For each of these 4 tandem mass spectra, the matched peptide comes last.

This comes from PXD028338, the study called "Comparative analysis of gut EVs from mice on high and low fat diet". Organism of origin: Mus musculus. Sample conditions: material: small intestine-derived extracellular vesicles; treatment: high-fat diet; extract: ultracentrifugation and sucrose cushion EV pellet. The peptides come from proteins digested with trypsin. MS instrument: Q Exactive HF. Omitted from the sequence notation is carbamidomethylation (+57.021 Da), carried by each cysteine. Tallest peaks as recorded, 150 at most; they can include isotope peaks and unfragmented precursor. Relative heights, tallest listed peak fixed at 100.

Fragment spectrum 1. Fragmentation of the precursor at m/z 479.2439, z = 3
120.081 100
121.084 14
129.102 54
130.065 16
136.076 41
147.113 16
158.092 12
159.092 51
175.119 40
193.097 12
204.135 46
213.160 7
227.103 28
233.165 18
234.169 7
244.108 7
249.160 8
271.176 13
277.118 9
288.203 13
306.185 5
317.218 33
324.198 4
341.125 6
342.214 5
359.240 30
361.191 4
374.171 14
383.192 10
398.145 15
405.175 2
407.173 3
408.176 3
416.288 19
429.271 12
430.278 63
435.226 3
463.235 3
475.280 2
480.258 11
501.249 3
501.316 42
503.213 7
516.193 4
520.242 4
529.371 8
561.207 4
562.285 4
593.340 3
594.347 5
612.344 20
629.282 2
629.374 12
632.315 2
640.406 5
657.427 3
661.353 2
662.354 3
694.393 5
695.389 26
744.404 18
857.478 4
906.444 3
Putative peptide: GNWGYLDQAAALR isolated at M+1
Confidence in the match: secure, 98%
Modified residues: none
Precursor neutral mass: 1434.710 Da (M+1 peak)
Residues the ladder does not order: G1-Y5
Peaks accounted for: 136.076 imm. Y, 158.092 y1-NH3, 159.092 imm. W, 175.119 y1, 244.108 int. WG, 271.176 y2-NH3, 288.203 y2, 341.125 b3-NH3, 342.214 y3-NH3, 359.240 y3, 398.145 b4-NH3, 407.173 int. WGY, 430.278 y4, 501.316 y5, 520.242 int. YLDQ, 561.207 b5-NH3, 612.344 y6-NH3, 629.374 y6, 744.404 y7, 857.478 y8

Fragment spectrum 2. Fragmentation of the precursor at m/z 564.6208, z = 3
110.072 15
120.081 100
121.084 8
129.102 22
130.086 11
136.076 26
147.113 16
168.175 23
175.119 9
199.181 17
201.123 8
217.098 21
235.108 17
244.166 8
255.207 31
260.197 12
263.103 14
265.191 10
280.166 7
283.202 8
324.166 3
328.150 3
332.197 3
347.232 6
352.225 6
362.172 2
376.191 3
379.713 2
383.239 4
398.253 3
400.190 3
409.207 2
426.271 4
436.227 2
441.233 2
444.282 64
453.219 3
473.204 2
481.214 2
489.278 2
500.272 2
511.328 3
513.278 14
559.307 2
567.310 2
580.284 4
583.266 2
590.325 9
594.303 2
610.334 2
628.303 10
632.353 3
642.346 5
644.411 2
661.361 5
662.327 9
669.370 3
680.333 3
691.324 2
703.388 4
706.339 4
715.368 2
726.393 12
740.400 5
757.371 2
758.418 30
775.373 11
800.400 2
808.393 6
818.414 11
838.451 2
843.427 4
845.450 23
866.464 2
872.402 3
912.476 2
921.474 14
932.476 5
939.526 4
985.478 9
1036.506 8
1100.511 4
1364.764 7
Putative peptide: FDIQRDPLM(+15.99)DPSLK isolated at M+1
Confidence in the match: secure, 99%
Modified residues: oxidation on M9
Precursor neutral mass: 1690.841 Da (M+1 peak)
Residues the ladder does not order: F1-D2, R5-D6, P7-L8
Peaks accounted for: 120.081 imm. F, 121.084 imm. F iso1, 129.102 y1-H2O, 130.086 y1-NH3, 147.113 y1, 235.108 a2, 260.197 y2, 263.103 b2, 347.232 y3, 376.191 b3, 398.253 int. IQR, 426.271 y4-H2O, 444.282 y4, 473.204 int. DPLM(+15.99), 513.278 int. DIQR, 559.307 y5, 594.303 y10 2+, 642.346 y6-CH4SO, 706.339 y6, 757.371 b6-H2O, 775.373 b6

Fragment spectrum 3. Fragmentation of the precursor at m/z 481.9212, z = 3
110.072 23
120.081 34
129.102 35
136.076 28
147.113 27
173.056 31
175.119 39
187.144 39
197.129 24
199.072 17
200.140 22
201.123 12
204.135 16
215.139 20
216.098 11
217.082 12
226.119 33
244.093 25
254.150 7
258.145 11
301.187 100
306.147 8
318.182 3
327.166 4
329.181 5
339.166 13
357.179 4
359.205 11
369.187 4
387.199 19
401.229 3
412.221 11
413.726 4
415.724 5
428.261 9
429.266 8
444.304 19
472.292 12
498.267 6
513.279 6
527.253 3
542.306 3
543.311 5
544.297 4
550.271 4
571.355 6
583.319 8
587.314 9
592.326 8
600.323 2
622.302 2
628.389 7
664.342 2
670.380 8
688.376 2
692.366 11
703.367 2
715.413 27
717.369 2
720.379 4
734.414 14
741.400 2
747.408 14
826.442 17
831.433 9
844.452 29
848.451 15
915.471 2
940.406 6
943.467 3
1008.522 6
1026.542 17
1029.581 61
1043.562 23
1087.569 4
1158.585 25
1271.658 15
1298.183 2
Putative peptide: N(+0.98)GALGSVESLPDRK
Confidence in the match: secure, 98%
Modified residues: deamidation on N1
Error: +3.6 ppm
Precursor neutral mass: 1442.742 Da
Residues the ladder does not order: N1-G2, G5-V7, P11-R13
Peaks accounted for: 129.102 y1-H2O, 147.113 y1, 173.056 b2, 216.098 a3, 244.093 b3, 258.145 y4 2+, 329.181 a4, 339.166 b4-H2O, 357.179 b4, 369.187 int. PDR, 413.726 y7-H2O 2+, 498.267 y4-NH3, 544.297 y10 2+, 592.326 y11-NH3 2+, 628.389 y5, 715.413 y6, 826.442 y7-H2O, 844.452 y7, 1087.569 y10

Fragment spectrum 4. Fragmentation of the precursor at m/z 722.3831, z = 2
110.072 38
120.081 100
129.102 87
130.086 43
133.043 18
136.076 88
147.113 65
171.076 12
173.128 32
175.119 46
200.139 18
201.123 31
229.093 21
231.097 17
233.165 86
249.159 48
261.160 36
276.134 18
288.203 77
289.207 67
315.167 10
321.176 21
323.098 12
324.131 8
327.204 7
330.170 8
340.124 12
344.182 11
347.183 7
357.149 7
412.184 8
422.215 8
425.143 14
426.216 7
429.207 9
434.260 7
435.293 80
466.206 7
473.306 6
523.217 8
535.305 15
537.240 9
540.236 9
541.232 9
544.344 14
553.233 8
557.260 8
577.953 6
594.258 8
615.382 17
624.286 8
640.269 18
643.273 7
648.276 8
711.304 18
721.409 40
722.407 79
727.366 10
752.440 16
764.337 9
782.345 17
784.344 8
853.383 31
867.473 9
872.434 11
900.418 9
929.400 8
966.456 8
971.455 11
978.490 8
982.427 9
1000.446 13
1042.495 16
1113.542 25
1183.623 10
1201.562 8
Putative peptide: IFSTQDHAAAAIAK
Confidence in the match: secure, 99%
Modified residues: none
Error: -0.1 ppm
Precursor neutral mass: 1442.752 Da
Termini: one end was not made by the enzyme
Residues the ladder does not order: I1-F2, S3-Q5, I12-A13
Peaks accounted for: 110.072 imm. H, 120.081 imm. F, 129.102 y1-H2O, 130.086 y1-NH3, 147.113 y1, 200.139 y2-H2O, 201.123 y2-NH3, 233.165 a2, 261.160 b2, 324.131 int. DHA, 327.204 int. AAAI, 473.306 y5, 544.344 y6, 557.260 b11 2+, 615.382 y7, 752.440 y8, 867.473 y9, 900.418 b8, 971.455 b9, 978.490 y10-NH3, 1042.495 b10, 1113.542 b11, 1183.623 y12